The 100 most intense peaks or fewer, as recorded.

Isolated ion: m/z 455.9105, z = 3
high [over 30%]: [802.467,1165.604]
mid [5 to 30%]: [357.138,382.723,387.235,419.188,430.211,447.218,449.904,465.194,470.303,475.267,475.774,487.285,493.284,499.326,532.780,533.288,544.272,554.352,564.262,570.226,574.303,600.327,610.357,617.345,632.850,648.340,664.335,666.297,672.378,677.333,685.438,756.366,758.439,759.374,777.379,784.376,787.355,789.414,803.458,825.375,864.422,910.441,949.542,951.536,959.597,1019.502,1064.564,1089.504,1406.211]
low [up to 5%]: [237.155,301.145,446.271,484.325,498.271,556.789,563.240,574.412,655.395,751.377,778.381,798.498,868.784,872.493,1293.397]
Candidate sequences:
#1 TVTDFGKDLIEK (0.99)
PTMs: none | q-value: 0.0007 | Observed mass: 1364.710 Da | Termini: one end was not made by the enzyme | Order not fixed by the main ion series: G6-K7, L9-K12
Fragment annotation: y5 617.345 | y7 802.467 | y8 949.542 | y8²⁺ 475.267 | y9 1064.564 | y9²⁺ 532.780 | y10 1165.604 | y11²⁺ 632.850 | b5 564.262 | b8 864.422 | y5-NH3 600.327 | y10-H2O²⁺ 574.303 | parent-H2O³⁺ 449.904

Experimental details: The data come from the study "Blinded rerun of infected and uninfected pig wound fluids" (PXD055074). organism=Sus scrofa domesticus. Experimental condition: material: wound fluid from dressing; time: 24 hours post infection (day 1); extract: endogenous peptides (30 kDa filtrate). Digested with trypsin. Mass spectrometer used: timsTOF HT.